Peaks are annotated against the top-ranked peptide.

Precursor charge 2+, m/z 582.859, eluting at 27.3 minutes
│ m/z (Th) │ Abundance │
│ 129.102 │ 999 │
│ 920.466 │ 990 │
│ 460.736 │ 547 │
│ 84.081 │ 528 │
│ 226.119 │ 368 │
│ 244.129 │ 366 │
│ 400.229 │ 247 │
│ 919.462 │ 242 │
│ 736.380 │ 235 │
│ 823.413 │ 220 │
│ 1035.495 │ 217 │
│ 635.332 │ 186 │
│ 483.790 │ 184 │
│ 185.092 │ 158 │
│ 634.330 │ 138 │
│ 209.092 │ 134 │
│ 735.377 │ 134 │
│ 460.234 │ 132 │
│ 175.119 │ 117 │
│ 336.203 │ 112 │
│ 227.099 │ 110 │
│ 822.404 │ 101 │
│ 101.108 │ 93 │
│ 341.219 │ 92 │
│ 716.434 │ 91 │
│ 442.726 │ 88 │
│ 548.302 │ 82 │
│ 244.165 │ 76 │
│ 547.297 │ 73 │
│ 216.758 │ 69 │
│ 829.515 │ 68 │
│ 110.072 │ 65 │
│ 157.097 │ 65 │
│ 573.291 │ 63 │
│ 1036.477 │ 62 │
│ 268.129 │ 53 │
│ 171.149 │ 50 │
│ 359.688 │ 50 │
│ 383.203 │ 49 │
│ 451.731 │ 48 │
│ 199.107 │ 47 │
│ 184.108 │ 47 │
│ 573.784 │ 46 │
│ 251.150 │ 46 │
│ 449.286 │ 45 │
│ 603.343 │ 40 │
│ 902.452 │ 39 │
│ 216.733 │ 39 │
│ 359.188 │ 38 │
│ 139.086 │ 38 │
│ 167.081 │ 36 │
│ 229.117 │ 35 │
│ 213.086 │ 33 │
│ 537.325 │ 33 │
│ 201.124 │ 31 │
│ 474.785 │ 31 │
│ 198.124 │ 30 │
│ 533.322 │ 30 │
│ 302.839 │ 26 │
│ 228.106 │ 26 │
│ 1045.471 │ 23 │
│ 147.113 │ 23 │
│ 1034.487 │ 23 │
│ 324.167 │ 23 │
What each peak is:
147.113: y(1) +K
244.165: y(2) +P
603.343: y(6)
716.434: y(7) +L
829.515: y(8) +L
483.790: y(9)++ +H
533.322: y(10)++ +V
336.203: b(3) +VVH
449.286: b(4) +L
129.102: y(1)-H2O
474.785: y(9)-H2O++
171.149: a(2)
84.081: imm K-NH3
101.108: imm K
110.072: imm H
Assignment: VVHLLSGKSPK
Estimated confidence: probable
Alternative assignments: n/a
Modifications: none
Theoretical neutral mass: 1163.7026 Da
Matched intensity: 29%
Cleavages seen: 7 of 10
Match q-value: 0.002
Precursor neutral mass: 1163.703 Da
Termini: one end was not made by the enzyme
Order taken from the database: S6-S9

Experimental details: The sample was taken from Mus musculus. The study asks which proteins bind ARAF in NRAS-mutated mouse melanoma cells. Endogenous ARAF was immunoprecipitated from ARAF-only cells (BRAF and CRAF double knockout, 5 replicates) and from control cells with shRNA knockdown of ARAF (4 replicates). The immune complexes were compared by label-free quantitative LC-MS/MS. Sample conditions: strain: NRAS-mutated mouse melanoma cells; material: cultured melanoma cells; medium: HAM F-12 with 10% fetal bovine serum; extract: anti-ARAF immunoprecipitation, on-bead tryptic digest. The digestion used trypsin. Setup: Q Exactive HF-X, HCD.